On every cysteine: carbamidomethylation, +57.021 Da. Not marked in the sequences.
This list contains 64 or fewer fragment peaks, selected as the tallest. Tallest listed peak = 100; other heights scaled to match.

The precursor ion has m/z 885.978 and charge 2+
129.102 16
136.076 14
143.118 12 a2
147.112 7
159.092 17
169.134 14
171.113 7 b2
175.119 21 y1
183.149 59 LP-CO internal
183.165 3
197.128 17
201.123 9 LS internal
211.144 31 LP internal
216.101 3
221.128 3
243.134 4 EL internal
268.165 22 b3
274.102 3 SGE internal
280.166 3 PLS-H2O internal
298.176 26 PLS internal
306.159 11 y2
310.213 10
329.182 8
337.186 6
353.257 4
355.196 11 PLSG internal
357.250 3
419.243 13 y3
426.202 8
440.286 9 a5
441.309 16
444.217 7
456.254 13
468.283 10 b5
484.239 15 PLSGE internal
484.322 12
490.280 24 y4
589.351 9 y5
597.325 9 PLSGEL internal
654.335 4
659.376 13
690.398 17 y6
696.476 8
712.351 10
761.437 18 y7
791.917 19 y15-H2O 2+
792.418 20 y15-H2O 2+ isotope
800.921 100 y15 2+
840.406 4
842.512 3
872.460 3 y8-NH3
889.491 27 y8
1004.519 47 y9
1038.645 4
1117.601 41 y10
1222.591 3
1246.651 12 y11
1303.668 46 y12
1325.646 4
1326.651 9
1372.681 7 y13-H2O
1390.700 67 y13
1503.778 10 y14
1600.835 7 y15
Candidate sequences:
#1 GLPLSGELDQATVALMR 99%
Chemical formula: C76H131N21O25S
Monoisotopic mass: 1769.9346 Da
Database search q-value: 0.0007
Protein: Peptidase metallopeptidase domain-containing protein (NEMVEDRAFT_v1g88668, A7RPC7)
Protein positions: 9-25
Neutral mass: 1769.941 Da
Order not shown by the fragments: G1-L2

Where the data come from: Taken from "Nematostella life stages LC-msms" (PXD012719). The sample was obtained from Nematostella vectensis. Proteins were subjected to digestion with trypsin. Run on Q Exactive, fragmented with HCD.